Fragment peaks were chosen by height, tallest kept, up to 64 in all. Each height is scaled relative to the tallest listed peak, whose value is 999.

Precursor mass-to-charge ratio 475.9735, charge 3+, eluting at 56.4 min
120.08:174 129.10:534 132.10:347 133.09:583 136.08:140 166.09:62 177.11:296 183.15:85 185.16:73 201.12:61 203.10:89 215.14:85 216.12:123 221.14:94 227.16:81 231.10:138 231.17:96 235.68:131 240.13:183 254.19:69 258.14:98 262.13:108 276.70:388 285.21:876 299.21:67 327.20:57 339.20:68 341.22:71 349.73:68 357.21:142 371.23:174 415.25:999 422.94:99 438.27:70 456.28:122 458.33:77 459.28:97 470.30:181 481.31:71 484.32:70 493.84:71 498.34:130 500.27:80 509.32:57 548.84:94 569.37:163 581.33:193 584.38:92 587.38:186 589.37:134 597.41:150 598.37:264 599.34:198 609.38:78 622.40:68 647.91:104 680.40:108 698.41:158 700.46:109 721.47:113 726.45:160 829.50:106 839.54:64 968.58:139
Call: KKQLVEIEKVVL (0.99)
PTMs: none
Theoretical neutral mass: 1424.8967 Da
Bonds covered: 9 of 11
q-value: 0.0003
Neutral mass: 1424.899 Da
Matched peaks: 415.25 y7^2+; 129.10 b2^2+; 132.10 y1; 598.37 b10^2+; 587.38 y5; 240.13 int(EK-H2O); 470.30 parent-NH3^3+; 371.23 int(IEK); 569.37 y5-H2O; 726.45 b6; 597.41 b5; 357.21 int(EKV); 968.58 b8; 589.37 b10-H2O^2+; 498.34 b4; 456.28 int(EKVV); 700.46 y6; 829.50 y7; 647.91 b11^2+; 258.14 int(EK); 231.17 y2; 548.84 b9^2+; 500.27 int(EIEK); 458.33 y4; 481.31 b4-NH3; 341.22 int(QLV); 339.20 int(EKV-H2O); 299.21 b5^2+; 839.54 b7

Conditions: The sample under study is from Homo sapiens. Was there a digestion step? No, the peptides were measured without protease treatment. Acquisition: HCD on Orbitrap Fusion Lumos.